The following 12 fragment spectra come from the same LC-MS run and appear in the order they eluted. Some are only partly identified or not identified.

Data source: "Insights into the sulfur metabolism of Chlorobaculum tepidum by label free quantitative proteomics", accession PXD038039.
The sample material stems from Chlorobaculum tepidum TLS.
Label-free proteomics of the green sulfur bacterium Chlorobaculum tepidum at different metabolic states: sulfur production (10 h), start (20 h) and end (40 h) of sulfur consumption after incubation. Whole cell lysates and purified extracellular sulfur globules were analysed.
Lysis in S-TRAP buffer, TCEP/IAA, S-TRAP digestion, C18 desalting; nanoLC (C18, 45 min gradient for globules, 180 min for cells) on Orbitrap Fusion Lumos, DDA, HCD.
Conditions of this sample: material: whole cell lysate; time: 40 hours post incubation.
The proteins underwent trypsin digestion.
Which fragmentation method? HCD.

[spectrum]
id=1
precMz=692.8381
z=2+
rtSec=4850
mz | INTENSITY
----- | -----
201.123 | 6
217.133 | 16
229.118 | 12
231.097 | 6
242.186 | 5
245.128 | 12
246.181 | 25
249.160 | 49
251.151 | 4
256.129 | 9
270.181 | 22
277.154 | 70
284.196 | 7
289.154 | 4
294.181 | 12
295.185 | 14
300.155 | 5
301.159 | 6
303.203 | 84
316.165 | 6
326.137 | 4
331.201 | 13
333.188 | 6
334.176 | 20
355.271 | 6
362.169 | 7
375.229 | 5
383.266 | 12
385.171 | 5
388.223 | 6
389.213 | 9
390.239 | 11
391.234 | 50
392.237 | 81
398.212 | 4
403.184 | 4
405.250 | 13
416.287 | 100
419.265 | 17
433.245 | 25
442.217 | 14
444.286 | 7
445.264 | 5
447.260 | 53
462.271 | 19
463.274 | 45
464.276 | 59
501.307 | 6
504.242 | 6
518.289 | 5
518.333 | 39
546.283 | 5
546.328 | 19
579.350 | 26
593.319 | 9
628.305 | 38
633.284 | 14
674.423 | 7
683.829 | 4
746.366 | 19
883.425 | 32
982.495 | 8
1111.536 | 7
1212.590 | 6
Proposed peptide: ATTEVHIEDVDR (probable, 90%)
Explained intensity: 11%
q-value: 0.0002
Peak labels:
256.13 → b3-H2O
385.17 → b4-H2O
389.21 → y3
403.18 → b4
442.22 → y7++
504.24 → y4
633.28 → y5
683.83 → prec-H2O++
746.37 → y6
883.43 → y7
982.50 → y8
1111.54 → y9
1212.59 → y10

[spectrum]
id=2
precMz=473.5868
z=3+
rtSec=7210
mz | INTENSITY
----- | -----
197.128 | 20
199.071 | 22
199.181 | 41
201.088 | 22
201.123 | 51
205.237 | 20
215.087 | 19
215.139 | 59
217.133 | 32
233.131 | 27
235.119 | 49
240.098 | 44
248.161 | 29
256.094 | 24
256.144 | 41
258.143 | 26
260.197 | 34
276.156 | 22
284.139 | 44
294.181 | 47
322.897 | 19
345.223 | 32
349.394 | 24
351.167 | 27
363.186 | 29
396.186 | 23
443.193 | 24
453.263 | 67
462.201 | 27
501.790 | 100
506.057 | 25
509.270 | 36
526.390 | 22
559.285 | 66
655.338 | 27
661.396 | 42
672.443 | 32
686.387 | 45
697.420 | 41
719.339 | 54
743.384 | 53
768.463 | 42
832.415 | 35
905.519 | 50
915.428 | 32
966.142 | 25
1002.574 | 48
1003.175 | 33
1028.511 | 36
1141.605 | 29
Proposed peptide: MGDIPHAN[Ammonia-loss]GGLLLK (outside chance, 35%); alternatively something unlisted (favoured, 65%)
Peak labels:
260.20 → y2
453.26 → y9++
501.79 → y10++
697.42 → y7
768.46 → y8
905.52 → y9
1002.57 → y10

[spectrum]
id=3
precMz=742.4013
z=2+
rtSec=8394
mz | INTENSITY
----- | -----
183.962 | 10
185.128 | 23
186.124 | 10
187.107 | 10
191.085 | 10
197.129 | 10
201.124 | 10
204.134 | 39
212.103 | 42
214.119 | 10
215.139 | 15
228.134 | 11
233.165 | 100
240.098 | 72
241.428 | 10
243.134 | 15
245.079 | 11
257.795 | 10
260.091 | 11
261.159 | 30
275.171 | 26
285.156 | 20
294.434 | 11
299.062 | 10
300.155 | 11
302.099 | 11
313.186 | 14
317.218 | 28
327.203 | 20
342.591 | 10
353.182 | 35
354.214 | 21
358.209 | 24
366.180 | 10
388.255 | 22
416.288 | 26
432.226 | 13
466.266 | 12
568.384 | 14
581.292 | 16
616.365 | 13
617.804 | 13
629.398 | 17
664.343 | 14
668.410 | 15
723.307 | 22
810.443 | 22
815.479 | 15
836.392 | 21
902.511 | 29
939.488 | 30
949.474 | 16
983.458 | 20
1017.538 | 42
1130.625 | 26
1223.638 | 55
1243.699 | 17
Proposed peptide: FIGNIEGHDILAGK (secure, 99%)
Explained intensity: 35%
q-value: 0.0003
Peak labels:
186.12 → y2-H2O
187.11 → y2-NH3
204.13 → y2
233.17 → a2
261.16 → b2
275.17 → y3
285.16 → int(IGN)
300.16 → int(IEG)
388.26 → y4
432.23 → b4
616.37 → y6
810.44 → y8
939.49 → y9
983.46 → b9
1223.64 → y12

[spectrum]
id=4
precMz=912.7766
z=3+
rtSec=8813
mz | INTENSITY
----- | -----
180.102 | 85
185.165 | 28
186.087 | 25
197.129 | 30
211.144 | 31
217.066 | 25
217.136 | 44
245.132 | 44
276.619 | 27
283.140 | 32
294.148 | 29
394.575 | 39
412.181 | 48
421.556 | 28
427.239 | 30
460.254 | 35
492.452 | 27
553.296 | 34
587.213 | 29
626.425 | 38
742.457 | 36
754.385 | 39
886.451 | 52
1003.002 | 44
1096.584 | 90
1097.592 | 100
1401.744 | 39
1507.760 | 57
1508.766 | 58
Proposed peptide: LM[Oxidation]GSGEYVVEFPGQEPIGHFGLAER via the M+1 peak (uncertain, 60%); alternatively something unlisted (uncertain, 40%)
Peak labels:
197.13 → b2-CH4SO
754.39 → y14++
886.45 → y8
1096.58 → y10
1097.59 → y10 iso1
1507.76 → y14
1508.77 → y14 iso1

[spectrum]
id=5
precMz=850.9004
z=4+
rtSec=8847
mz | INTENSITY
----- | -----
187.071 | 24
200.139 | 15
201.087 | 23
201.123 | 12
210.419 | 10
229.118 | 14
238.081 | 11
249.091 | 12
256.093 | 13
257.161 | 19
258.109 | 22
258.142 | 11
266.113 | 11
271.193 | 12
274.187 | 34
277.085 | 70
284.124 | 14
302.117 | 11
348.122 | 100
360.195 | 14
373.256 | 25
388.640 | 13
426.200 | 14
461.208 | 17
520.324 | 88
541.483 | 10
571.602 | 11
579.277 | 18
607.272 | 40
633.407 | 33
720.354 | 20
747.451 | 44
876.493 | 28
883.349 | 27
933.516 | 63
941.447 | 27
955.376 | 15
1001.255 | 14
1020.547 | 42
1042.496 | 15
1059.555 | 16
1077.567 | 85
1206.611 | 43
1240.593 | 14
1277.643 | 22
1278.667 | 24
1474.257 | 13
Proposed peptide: M[Oxidation]EALSDGYAEGLALDHNGYVAEGSGENIFVVR via the M+1 peak (favoured, 80%); alternatively M[Oxidation]EALSDGYAEGLALDHN[Deamidated]GYVAEGSGENIFVVR (outside chance, 10%)
The 1 Da shift has two readings: isotope or deamidation.
Peak labels, assuming the first:
187.07 → int(EG)
201.09 → int(EA)
201.12 → int(LS)
229.12 → int(LD)
249.09 → a2
257.16 → y2-NH3
258.11 → int(AEG)
274.19 → y2
277.09 → b2
284.12 → b3-CH4SO
348.12 → b3
373.26 → y3
461.21 → b4
520.32 → y4
633.41 → y5
747.45 → y6
876.49 → y7
883.35 → b8
933.52 → y8
1020.55 → y9
1059.56 → y10-H2O
1077.57 → y10
1206.61 → y11
1277.64 → y12

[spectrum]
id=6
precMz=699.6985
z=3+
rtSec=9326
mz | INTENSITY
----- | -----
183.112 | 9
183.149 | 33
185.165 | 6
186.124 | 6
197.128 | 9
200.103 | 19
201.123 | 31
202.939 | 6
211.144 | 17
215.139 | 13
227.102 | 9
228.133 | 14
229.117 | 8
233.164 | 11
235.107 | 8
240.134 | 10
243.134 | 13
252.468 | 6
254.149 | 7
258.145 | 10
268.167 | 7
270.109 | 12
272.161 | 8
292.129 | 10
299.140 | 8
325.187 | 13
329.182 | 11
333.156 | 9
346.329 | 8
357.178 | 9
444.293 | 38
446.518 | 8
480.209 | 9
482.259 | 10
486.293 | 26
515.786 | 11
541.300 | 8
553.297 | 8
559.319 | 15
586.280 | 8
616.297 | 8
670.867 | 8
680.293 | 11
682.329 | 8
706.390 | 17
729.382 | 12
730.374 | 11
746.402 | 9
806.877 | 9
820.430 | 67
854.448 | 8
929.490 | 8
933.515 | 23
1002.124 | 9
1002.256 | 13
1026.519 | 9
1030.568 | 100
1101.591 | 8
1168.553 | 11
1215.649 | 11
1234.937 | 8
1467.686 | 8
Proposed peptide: SIQYYAGVNAPINFN[Deamidated]GLVR (secure, 99%)
Explained intensity: 43%
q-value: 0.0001
Peak labels:
183.11 → b2-H2O
201.12 → b2
228.13 → int(AGV)
292.13 → int(YAG)
325.19 → int(PIN)
329.18 → b3
444.29 → y4
515.79 → y9++
559.32 → y5
706.39 → y6
820.43 → y7
933.52 → y8
1030.57 → y9
1215.65 → y11

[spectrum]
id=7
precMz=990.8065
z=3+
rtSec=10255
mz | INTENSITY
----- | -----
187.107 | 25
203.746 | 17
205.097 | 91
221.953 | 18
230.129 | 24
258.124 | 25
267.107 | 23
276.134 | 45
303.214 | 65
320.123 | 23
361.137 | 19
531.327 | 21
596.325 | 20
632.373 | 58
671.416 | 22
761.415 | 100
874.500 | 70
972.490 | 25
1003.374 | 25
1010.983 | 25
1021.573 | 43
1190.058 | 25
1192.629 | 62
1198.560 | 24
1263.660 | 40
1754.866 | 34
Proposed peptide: GFAWLDTGTHESFQEAGNFIETVEKR via the M+1 peak (probable, 90%)
Explained intensity: 72%
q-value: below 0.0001
Peak labels:
205.10 → b2
258.12 → b3-H2O
267.11 → int(HE)
276.13 → b3
303.21 → y2
531.33 → y4
632.37 → y5
761.42 → y6
874.50 → y7
1010.98 → y17++
1021.57 → y8
1192.63 → y10
1263.66 → y11
1754.87 → y15

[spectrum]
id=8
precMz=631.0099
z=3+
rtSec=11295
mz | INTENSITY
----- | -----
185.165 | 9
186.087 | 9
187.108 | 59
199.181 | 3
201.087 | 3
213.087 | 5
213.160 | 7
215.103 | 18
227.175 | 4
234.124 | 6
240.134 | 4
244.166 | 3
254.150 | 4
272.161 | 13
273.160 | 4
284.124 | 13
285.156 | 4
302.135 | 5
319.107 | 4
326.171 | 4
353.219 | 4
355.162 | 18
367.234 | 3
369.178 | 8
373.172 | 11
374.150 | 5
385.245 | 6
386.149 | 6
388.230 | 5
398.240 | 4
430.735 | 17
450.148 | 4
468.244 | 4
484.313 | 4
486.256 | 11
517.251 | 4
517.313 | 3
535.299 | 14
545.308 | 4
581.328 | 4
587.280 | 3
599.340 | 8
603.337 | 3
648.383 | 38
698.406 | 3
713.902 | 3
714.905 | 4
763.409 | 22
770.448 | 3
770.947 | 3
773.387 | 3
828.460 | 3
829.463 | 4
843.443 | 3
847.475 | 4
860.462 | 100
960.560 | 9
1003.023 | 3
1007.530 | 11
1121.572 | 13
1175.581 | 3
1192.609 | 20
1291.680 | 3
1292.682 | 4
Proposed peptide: DVSAILVANFPDLFNVR via the M+1 peak (secure, 99%)
Explained intensity: 82%
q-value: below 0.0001
Peak labels:
185.17 → int(LV-CO)
186.09 → int(AN)
187.11 → a2
199.18 → int(IL-CO)
213.09 → int(PD)
213.16 → int(LV)
215.10 → b2
227.18 → int(IL)
254.15 → int(SAI-H2O)
272.16 → int(SAI)
284.12 → b3-H2O
285.16 → int(VAN)
302.14 → b3
326.17 → int(PDL)
355.16 → b4-H2O
373.17 → b4
385.25 → int(SAIL)
388.23 → y3
398.24 → int(LVAN)
430.74 → y7++
468.24 → b5-H2O
486.26 → b5
535.30 → y4
581.33 → b6-H2O
587.28 → int(PDLFN)
599.34 → b6
648.38 → y5
698.41 → b7
763.41 → y6
829.46 → y15-H2O++
843.44 → y7-NH3
860.46 → y7
1007.53 → y8
1121.57 → y9
1175.58 → y10-NH3
1192.61 → y10
1291.68 → y11
1292.68 → y11 iso1

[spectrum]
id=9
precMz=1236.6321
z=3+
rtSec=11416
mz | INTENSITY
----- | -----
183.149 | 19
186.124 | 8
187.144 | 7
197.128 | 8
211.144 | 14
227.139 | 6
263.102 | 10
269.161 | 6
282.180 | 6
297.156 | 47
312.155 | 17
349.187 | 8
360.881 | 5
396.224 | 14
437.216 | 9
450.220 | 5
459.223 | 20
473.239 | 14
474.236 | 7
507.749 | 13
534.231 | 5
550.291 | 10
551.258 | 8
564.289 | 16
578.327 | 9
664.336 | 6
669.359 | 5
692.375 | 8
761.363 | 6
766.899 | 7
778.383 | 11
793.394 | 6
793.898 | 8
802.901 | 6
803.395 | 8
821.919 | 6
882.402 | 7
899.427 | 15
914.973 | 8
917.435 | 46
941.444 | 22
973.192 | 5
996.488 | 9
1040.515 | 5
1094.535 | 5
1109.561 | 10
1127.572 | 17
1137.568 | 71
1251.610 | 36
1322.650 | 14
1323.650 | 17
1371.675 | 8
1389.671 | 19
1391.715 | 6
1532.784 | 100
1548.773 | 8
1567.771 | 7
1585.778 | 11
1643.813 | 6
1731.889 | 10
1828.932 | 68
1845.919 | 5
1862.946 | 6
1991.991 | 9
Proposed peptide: LP[Oxidation]LNSFDNPIFDLTLYPAQPLANPVYNINFDR (uncertain, 60%); alternatively something unlisted (uncertain, 40%)
Peak labels:
183.15 → int(PI-CO)
197.13 → int(PV)
211.14 → int(PI)
227.14 → b2
263.10 → int(FD)
282.18 → int(PLA)
297.16 → int(PAQ)
396.22 → int(PLAN)
437.22 → y3
473.24 → int(PIFD)
474.24 → int(NPVY)
534.23 → y4-NH3
551.26 → y4
578.33 → int(PAQPLA)
664.34 → y5
761.36 → y6-NH3
766.90 → y13++
778.38 → y6
803.40 → b7
821.92 → y14-H2O++
899.43 → b8-H2O
914.97 → y16++
917.44 → b8
941.44 → y7
1040.52 → y8
1109.56 → b10-H2O
1127.57 → b10
1137.57 → y9
1251.61 → y10
1322.65 → y11
1323.65 → y11 iso1
1389.67 → b12
1532.78 → y13
1585.78 → b14-H2O
1643.81 → y14-NH3
1731.89 → y15
1828.93 → y16
1991.99 → y17

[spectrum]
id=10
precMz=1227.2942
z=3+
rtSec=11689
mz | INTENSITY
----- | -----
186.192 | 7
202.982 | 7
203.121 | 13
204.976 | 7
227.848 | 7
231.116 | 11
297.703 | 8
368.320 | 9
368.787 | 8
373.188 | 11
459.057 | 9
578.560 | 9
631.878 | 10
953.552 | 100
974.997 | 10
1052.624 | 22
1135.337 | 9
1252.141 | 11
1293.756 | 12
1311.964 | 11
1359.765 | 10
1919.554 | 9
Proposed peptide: MVFSNPFQLIGYAADMGKDTAQQIVPGVQNLIGR via the M+1 peak (outside chance, 20%); alternatively MVFSN[Deamidated]PFQLIGYAADMGKDTAQQIVPGVQNLIGR (outside chance, 20%); alternatively MVFSNPFQLIGYAADMGKDTAQ[Deamidated]QIVPGVQNLIGR (outside chance, 15%); alternatively something unlisted (uncertain, 45%)
The 1 Da shift has two readings: isotope or deamidation.
Peak labels, assuming the first:
203.12 → a2
231.12 → b2
373.19 → int(PFQ)
953.55 → y9
1052.62 → y10
1293.76 → y12

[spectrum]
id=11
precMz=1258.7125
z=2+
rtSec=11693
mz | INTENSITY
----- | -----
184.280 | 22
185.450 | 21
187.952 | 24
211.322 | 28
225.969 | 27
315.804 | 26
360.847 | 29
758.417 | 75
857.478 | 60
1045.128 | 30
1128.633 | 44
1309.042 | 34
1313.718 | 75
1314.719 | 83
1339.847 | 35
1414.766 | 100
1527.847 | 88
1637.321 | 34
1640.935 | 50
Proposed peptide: LTFLAESLLLTGQSAIVGGLEVAGR via the M+1 peak (probable, 90%)
Explained intensity: 65%
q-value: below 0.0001
Peak labels:
758.42 → y8
857.48 → y9
1128.63 → y12
1313.72 → y14
1314.72 → y14 iso1
1414.77 → y15
1527.85 → y16
1640.94 → y17

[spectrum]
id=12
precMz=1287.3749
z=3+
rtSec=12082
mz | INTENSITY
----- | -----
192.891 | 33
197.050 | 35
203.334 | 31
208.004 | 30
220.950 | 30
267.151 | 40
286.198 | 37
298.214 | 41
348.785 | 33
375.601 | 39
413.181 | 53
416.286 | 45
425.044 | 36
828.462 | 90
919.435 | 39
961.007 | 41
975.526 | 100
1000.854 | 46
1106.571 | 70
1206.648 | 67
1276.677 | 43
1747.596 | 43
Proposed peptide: FFPTFLAKDGIGWLIGFALLVYLAVMFPWEIGVK via the M+1 peak (uncertain, 60%); alternatively something unlisted (uncertain, 40%)
Peak labels:
267.15 → a2
298.21 → int(ALL)
413.18 → int(PWE)
416.29 → y4
828.46 → y7
975.53 → y8
1106.57 → y9
1276.68 → y11